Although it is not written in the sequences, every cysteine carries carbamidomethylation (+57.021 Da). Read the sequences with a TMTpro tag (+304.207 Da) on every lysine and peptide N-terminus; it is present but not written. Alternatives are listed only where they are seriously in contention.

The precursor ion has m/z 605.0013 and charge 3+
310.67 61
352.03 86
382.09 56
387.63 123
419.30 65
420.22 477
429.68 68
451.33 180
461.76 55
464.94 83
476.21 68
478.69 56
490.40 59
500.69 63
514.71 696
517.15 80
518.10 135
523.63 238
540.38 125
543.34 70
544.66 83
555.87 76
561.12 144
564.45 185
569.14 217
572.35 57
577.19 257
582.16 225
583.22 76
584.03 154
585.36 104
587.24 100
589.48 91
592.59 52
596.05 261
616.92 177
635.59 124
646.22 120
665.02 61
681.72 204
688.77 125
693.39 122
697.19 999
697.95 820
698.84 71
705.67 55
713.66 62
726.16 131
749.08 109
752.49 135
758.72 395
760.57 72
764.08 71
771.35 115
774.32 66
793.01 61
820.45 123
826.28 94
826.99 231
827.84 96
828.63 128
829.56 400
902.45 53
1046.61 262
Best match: DPEGAQILQERPR (confidence 99%)
PTMs: only the fixed ones
Theoretical neutral mass: 1811.9815 Da
Precursor mass error: +0.3 ppm
Share of listed intensity explained: 21%
Protein's organism: Mus musculus
Observed mass: 1811.982 Da
Fragment matches:
310.67 61 none
352.03 86 none
382.09 56 none
387.63 123 none
419.30 65 none
420.22 477 b_1
429.68 68 none
451.33 180 none
461.76 55 none
464.94 83 none
476.21 68 none
478.69 56 none
490.40 59 none
500.69 63 none
514.71 696 none
517.15 80 b_2
518.10 135 none
523.63 238 none
540.38 125 y_4-NH3
543.34 70 none
544.66 83 none
555.87 76 none
561.12 144 none
564.45 185 none
569.14 217 none
572.35 57 none
577.19 257 none
582.16 225 none
583.22 76 none
584.03 154 none
585.36 104 none
587.24 100 none
589.48 91 none
592.59 52 none
596.05 261 none
616.92 177 none
635.59 124 none
646.22 120 b_3
665.02 61 none
681.72 204 none
688.77 125 none
693.39 122 b_10 2+
697.19 999 y_12 2+
697.95 820 none
698.84 71 none
705.67 55 none
713.66 62 none
726.16 131 none
749.08 109 none
752.49 135 none
758.72 395 none
760.57 72 none
764.08 71 none
771.35 115 b_11 2+
774.32 66 b_5
793.01 61 none
820.45 123 none
826.28 94 none
826.99 231 none
827.84 96 none
828.63 128 none
829.56 400 none
902.45 53 b_6
1046.61 262 none

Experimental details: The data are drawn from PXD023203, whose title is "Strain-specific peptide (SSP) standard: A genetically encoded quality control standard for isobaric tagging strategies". This sample is of Mus musculus origin. A TMTpro 16-plex reference sample built from liver proteomes of eight genetically divergent mouse strains serves as a standard to measure reporter-ion interference, using peptides carrying strain-specific missense variants. The same mixed standard was injected in triplicate with three acquisition methods (high-resolution MS2, SPS-MS3, real-time-search MS3), each with and without FAIMS ion mobility. Sample details: material: liver; mixed channels: liver from 8 mouse strains (129S1/SvImJ, A/J, C57BL/6J, CAST/EiJ, NOD/ShiLtJ, NZO/HlLtJ, PWK/PhJ, WSB/EiJ). Protease: trypsin. Instrument: Orbitrap Eclipse, CID. Fragment masses are of low resolution, good to about 0.5 m/z.